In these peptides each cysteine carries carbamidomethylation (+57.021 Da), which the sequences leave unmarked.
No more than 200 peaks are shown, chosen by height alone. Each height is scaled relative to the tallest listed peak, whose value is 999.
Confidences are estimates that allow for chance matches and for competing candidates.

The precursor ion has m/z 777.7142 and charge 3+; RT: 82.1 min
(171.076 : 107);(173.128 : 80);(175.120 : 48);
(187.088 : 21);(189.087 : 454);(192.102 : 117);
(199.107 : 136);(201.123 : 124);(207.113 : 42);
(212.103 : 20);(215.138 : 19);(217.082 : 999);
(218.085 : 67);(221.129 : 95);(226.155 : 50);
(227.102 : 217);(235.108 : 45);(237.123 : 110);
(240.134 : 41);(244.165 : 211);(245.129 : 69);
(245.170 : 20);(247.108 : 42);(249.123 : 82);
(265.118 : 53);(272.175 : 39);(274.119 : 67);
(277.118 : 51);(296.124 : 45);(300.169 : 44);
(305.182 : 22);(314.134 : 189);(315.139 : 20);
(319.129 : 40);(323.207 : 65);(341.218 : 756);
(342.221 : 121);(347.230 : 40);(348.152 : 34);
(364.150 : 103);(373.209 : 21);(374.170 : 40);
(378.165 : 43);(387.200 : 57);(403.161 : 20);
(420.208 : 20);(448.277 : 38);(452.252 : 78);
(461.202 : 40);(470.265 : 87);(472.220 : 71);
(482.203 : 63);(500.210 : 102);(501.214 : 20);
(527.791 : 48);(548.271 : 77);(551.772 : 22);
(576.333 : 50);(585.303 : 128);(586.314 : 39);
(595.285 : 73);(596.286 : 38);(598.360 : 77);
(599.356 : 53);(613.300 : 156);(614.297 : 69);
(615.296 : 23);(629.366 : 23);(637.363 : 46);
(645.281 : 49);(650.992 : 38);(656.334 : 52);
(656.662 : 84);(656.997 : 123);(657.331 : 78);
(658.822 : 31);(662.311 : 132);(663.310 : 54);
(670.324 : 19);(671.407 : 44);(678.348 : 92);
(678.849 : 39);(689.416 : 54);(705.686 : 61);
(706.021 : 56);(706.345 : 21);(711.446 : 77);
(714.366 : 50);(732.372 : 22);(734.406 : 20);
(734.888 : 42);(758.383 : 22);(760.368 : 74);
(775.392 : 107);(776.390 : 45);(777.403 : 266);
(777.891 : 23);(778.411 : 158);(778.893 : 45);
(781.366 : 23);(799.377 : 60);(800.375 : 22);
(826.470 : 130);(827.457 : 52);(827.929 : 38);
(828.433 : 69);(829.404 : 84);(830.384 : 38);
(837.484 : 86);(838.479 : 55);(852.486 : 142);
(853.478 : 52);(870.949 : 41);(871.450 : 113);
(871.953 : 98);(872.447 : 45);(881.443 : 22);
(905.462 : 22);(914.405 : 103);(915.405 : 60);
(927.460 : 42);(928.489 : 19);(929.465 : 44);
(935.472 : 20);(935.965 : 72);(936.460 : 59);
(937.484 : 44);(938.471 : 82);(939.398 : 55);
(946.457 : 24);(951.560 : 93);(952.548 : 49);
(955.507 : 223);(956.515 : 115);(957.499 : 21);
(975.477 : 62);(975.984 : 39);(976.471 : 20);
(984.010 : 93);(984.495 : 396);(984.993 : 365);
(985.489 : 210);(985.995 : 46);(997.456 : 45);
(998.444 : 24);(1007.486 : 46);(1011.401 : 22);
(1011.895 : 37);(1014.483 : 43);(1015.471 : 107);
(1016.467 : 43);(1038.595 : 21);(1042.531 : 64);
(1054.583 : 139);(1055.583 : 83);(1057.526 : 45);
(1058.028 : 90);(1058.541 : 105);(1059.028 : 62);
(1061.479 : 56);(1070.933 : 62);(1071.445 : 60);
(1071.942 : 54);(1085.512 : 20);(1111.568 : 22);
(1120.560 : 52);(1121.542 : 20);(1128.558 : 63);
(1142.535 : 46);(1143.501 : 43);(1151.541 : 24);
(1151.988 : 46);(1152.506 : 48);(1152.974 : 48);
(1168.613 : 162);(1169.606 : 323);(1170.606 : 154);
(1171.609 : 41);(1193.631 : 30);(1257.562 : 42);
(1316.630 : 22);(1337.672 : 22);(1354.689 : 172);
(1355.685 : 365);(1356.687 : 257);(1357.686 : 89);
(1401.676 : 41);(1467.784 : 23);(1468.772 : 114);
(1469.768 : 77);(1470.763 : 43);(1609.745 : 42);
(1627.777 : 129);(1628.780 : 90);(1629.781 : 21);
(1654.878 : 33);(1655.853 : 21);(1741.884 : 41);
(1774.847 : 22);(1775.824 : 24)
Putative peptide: SEFPESWLWN[Deamidated]VEDLKEPPK
Assignment confidence: 99%
Modified residues: deamidation on N10 | Formula: C109H155N23O34 | Backbone bonds with an ion: 16 of 18 | Protein match: Complement C3 (C3, P01024) | Position in protein: 765-783
Matched peaks: 244.165 (y(2) +PK); 341.218 (y(3) +P); 470.265 (y(4) +E); 598.360 (y(5) +K); 711.446 (y(6) +L); 826.470 (y(7) +D); 955.507 (y(8) +E); 1054.583 (y(9) +V); 527.791 (y(9)^2); 1169.606 (y(10) +N[Deamidated]); 585.303 (y(10)^2); 1355.685 (y(11) +W); 678.348 (y(11)^2); 1468.772 (y(12) +L); 734.888 (y(12)^2); 827.929 (y(13)^2 +W); 1741.884 (y(14) +S); 871.450 (y(14)^2); 935.965 (y(15)^2 +E); 984.495 (y(16)^2 +P); 656.662 (y(16)^3); 1058.028 (y(17)^2 +F); 705.686 (y(17)^3); 217.082 (b(2) +SE); 364.150 (b(3) +F); 461.202 (b(4) +P); 226.155 (y(2)-H2O); 323.207 (y(3)-H2O); 452.252 (y(4)-H2O); 938.471 (y(8)-NH3); 1337.672 (y(11)-H2O); 927.460 (y(15)-NH3^2); 975.477 (y(16)-H2O^2); 189.087 (a(2)); 199.107 (internal-PE-CO); 227.102 (internal-PE); 245.129 (internal-FP); 249.123 (internal-EF-CO); 272.175 (internal-WL-CO); 274.119 (internal-SW); 277.118 (internal-EF); 296.124 (internal-PES-H2O); 300.169 (internal-WL); 314.134 (internal-PES); 374.170 (internal-EFP); 403.161 (internal-ESW); 613.300 (internal-PESWL); 799.377 (internal-PESWLW); 218.085 (b(2) iso1); 245.170 (y(2) iso1); 315.139 (internal-PES iso1); 342.221 (y(3) iso1); 656.997 (y(16)^3 iso1); 657.331 (y(16)^3 iso2); 678.849 (y(11)^2 iso1); 706.021 (y(17)^3 iso1); 800.375 (internal-PESWLW iso1); 828.433 (y(13)^2 iso1); 871.953 (y(14)^2 iso1); 872.447 (y(14)^2 iso2); 936.460 (y(15)^2 iso1); 956.515 (y(8) iso1); 975.984 (y(16)-H2O^2 iso1); 984.993 (y(16)^2 iso1); 985.489 (y(16)^2 iso2); 985.995 (y(16)^2 iso3); 1055.583 (y(9) iso1); 1170.606 (y(10) iso1); 1171.609 (y(10) iso2); 1356.687 (y(11) iso1); 1357.686 (y(11) iso2); 1469.768 (y(12) iso1); 1470.763 (y(12) iso2)

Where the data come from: Sample species: Homo sapiens. Plasma proteomics of biologic-naive axial spondyloarthritis patients before and during treatment with the TNF inhibitor adalimumab, sampled at baseline, day 3-5, week 2 and week 14. Patients were classified as responders or non-responders by ASAS20 at week 14 to find markers of treatment effect and response. Recorded for this sample: material: depleted plasma; time: baseline; treatment: none (pre-treatment); clinical group: axial spondyloarthritis, responder. The peptides come from proteins digested with trypsin. The instrument used was Q Exactive HF.